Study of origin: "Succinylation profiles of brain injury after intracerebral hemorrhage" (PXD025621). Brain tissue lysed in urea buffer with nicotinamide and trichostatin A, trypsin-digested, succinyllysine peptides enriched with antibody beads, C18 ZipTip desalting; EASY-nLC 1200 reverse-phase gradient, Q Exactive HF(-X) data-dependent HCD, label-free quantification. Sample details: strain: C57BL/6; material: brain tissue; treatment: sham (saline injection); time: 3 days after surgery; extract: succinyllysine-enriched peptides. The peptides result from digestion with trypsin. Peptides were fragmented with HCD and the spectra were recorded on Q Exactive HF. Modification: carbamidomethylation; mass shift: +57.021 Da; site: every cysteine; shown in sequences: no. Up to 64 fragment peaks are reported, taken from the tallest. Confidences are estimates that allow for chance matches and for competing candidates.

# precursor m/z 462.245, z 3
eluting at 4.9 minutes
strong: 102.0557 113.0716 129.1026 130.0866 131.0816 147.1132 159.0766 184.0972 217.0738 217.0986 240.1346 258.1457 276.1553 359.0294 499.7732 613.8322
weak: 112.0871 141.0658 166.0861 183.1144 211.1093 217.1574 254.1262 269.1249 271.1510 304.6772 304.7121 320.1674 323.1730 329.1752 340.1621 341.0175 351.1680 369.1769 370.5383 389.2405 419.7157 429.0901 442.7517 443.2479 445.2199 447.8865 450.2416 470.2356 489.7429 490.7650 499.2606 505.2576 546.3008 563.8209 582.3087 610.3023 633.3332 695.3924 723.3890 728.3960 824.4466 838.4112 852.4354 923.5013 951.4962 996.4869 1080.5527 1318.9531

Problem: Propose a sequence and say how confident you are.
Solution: GTK(succ)NRPGNALEK
How sure: 0.99

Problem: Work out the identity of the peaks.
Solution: 102.06 -> immonium E, 112.09 -> immonium R-NH3, 129.10 -> y1-H2O, 130.09 -> y1-NH3, 131.08 -> a2, 141.07 -> b2-H2O, 147.11 -> y1, 159.08 -> b2, 258.15 -> y2-H2O, 269.12 -> int. PGN, 271.15 -> int. NR, 276.16 -> y2, 320.17 -> b5-H2O++, 340.16 -> int. PGNA, 369.18 -> b3-H2O, 389.24 -> y3, 442.75 -> y8++, 443.25 -> y4-NH3, 489.74 -> b9-H2O++, 490.77 -> y9-H2O++, 499.26 -> int. K(succ)NR, 499.77 -> y9++, 613.83 -> y10++, 728.40 -> y7, 996.49 -> b9

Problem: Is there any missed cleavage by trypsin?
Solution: Missed sites: 0.

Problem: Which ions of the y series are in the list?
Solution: y1, y2, y3, y7, y8, y9 and y10.

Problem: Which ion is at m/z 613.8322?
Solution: The m/z 613.8322 peak is y10++, meaning the last 10 residues (KNRPGNALEK), charge 2+.

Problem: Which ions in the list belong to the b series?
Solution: b2 and b9.